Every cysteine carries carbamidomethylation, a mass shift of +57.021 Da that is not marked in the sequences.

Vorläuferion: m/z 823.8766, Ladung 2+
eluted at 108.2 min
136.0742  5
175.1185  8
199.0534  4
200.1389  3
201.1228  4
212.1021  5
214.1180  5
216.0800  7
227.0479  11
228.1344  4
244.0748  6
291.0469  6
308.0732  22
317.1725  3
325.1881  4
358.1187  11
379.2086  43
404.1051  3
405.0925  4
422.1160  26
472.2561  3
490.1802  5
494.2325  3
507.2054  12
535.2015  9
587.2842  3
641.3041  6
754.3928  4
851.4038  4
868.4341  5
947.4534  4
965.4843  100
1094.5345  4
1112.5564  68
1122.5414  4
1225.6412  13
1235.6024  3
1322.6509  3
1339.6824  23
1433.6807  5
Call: CM(ox)NIFPNLFDGFR
Chance of being right: 0.99
Theoretical neutral mass: 1645.7381 Da | Share of listed intensity explained: 86% | Cleavages seen: 10 of 12 | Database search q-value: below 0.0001 | Residues the ladder does not order: C1-M2, G11-F12
Fragment ions: 175.1185 is y1, 379.2086 is y3, 494.2325 is y4, 641.3041 is y5, 754.3928 is y6, 868.4341 is y7, 965.4843 is y8, 1112.5564 is y9, 1225.6412 is y10, 1339.6824 is y11, 308.0732 is b2, 422.1160 is b3, 535.2015 is b4, 851.4038 is y7-NH3, 1094.5345 is y9-H2O, 1322.6509 is y11-NH3, 244.0748 is b2-CH4SO, 358.1187 is b3-CH4SO, 404.1051 is b3-H2O, 405.0925 is b3-NH3, 507.2054 is a4, 200.1389 is internal-NI-CO, 212.1021 is internal-PN, 228.1344 is internal-NI, 325.1881 is internal-PNL, 472.2561 is internal-NIFP, 587.2842 is internal-PNLFD

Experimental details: Conditions of this sample: organism: Cuerna striata; material: spermatostyles (pooled from several males); extract: SDS-PAGE gel slice, in-gel tryptic digest; fraction: gel slice 4. The protein sample was treated with trypsin for digestion. These spectra were measured on Orbitrap Fusion Lumos.